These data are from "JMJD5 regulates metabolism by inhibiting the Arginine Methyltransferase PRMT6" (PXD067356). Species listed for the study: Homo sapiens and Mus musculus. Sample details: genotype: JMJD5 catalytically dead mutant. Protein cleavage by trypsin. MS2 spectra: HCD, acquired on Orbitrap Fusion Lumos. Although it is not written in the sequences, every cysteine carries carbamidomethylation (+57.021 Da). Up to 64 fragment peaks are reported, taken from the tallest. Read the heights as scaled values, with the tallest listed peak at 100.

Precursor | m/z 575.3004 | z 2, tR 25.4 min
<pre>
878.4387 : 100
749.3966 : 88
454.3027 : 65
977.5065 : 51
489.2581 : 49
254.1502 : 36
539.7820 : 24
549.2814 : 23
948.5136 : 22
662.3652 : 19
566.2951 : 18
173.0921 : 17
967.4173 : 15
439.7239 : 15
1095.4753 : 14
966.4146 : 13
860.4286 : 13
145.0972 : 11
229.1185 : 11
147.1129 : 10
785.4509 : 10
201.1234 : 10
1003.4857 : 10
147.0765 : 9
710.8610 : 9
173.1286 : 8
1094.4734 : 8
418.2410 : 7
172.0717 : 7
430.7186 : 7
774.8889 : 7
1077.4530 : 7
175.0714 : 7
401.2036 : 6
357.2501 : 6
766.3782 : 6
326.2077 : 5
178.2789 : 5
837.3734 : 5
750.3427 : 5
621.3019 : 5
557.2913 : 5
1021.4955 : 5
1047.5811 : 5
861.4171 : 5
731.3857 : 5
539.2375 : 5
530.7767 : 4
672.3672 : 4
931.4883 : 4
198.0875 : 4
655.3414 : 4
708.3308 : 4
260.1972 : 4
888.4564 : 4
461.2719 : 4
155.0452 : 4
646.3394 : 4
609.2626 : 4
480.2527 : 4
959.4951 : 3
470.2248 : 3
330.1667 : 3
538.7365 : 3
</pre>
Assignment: ATVESIMRDK [99%]
Formula: C47H84N14O17S; Precursor mass error: +0.3 ppm
Peaks accounted for: y1 at 147.1129, y3 at 418.2410, y4 at 549.2814, y5 at 662.3652, y6 at 749.3966, y7 at 878.4387, y7++ at 439.7239, y8 at 977.5065, y8++ at 489.2581, y9++ at 539.7820, b2 at 173.0921, b4 at 401.2036, b8 at 888.4564, b9 at 1003.4857, y6-H2O at 731.3857, y7-H2O at 860.4286, y7-NH3 at 861.4171, y7-H2O++ at 430.7186, y8-H2O at 959.4951, y8-H2O++ at 480.2527, y9-H2O++ at 530.7767, b3-H2O at 254.1502, b5-H2O at 470.2248, a2 at 145.0972, precursor-H2O++ at 566.2951, internal TV-CO at 173.1286, internal TV at 201.1234, internal VE at 229.1185, internal TVE at 330.1667